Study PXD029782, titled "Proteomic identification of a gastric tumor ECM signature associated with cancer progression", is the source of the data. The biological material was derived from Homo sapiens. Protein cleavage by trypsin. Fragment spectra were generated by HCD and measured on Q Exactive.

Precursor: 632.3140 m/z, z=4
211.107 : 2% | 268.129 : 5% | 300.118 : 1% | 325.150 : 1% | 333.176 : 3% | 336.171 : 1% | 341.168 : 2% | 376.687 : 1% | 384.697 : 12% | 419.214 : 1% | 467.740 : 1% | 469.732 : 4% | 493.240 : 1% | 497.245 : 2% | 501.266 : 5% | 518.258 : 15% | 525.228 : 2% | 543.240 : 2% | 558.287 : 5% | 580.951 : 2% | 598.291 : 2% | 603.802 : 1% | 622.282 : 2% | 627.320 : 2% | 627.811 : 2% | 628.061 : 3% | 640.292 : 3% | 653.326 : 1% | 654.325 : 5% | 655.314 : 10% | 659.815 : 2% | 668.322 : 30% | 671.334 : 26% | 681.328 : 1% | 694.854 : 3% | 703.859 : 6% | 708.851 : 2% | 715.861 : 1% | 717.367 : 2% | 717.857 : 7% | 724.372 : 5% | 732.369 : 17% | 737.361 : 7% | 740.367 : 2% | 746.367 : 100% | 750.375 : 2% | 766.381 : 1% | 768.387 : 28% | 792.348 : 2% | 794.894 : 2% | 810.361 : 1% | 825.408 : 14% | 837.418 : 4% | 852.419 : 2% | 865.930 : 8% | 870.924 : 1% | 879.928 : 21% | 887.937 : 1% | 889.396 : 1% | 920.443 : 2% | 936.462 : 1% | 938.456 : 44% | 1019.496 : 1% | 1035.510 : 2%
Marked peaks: y3 333.176, y5 501.266, y6 558.287, y7 671.334, y7++ 336.171, y8 768.387, y8++ 384.697, y9 825.408, y10 938.456, y10++ 469.732, y11 1035.510, y11++ 518.258, y18++ 852.419, y19++ 887.937, y20++ 936.462, b5 497.245, b6 598.291, b7 655.314, b8++ 376.687, b13++ 603.802, b14++ 668.322, b15++ 717.857, b16++ 746.367, b17++ 794.894, b19++ 879.928, y7-H2O 653.326, y8-H2O 750.375, y10-H2O 920.443, b11-NH3 1019.496, b14-NH3++ 659.815, b15-H2O++ 708.851, b16-H2O++ 737.361, b19-H2O++ 870.924, a7 627.320, p-H2O++++ 627.811, p-NH3++++ 628.061, int(PP(+15.99)) 211.107, int(GPP(+15.99)) 268.129, int(P(+15.99)GE) 300.118, int(GPP(+15.99)G) 325.150, int(PP(+15.99)GPAG) 493.240, int(P(+15.99)GPAGE) 525.228
ID: GPRGETGPAGRP(+15.99)GEVGPP(+15.99)GPP(+15.99)GPAGEK
Estimated confidence: 0.70